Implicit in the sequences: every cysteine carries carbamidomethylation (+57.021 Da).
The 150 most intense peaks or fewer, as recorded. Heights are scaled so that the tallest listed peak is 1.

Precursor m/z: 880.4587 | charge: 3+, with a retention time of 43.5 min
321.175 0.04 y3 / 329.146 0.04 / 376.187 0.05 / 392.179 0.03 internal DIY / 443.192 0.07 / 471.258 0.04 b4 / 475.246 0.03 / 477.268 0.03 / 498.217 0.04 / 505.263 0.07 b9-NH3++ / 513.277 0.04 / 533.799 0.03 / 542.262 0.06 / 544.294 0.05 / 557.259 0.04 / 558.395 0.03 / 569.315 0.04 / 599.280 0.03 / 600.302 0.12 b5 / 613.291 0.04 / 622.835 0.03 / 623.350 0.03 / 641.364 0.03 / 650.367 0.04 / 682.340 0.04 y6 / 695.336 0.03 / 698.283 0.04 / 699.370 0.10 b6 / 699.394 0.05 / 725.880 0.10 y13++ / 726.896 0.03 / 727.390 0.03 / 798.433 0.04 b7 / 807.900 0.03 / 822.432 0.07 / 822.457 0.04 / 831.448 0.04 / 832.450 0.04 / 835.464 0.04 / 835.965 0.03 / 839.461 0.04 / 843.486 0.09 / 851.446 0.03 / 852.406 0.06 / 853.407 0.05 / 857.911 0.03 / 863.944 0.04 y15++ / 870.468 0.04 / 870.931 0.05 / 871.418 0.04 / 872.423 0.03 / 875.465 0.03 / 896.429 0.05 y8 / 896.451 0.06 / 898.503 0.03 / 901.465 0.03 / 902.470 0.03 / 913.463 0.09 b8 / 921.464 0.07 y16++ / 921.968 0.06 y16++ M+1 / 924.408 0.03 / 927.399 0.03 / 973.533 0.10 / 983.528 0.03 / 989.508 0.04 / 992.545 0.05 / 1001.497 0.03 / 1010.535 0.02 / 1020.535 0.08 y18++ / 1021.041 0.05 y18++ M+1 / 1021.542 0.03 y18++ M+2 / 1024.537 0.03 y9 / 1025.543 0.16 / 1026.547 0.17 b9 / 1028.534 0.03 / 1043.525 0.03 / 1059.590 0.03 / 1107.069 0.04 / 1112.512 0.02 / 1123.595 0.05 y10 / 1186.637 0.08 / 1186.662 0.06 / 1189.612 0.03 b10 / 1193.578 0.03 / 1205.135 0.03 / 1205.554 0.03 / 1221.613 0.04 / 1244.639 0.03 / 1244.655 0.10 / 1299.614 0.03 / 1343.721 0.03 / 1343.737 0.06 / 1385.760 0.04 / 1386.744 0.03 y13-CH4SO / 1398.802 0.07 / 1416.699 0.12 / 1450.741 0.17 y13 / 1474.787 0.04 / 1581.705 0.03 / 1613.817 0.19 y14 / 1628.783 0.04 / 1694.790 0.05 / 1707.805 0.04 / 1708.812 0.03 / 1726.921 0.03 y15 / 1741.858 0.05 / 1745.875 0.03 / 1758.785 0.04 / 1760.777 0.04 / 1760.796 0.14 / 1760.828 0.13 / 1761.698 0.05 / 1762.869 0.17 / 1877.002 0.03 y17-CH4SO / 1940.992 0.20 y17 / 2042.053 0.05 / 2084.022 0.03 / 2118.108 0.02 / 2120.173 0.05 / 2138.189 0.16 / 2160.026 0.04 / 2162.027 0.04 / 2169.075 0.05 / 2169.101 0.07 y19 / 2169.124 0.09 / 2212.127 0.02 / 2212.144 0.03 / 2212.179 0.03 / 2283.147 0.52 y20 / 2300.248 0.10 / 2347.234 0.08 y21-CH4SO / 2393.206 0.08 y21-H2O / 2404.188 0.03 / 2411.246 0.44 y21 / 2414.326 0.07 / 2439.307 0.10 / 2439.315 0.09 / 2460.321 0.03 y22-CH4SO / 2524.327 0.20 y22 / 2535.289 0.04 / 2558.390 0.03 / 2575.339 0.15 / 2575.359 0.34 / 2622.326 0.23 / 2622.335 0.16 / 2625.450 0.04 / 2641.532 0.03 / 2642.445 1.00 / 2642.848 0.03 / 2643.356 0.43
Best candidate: DIKNEVVDIYPTQ[+0.9840]VKDVM[+15.9949]TISSK
Assignment confidence: good
Molecular formula: C115H191N27O41S; Calculated monoisotopic mass: 2638.3412 Da; Mass error: +5.0 ppm

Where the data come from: The sample is from Chryseobacterium nematophagum. The sample was digested using trypsin. The mass spectrometer used for acquisition was timsTOF HT.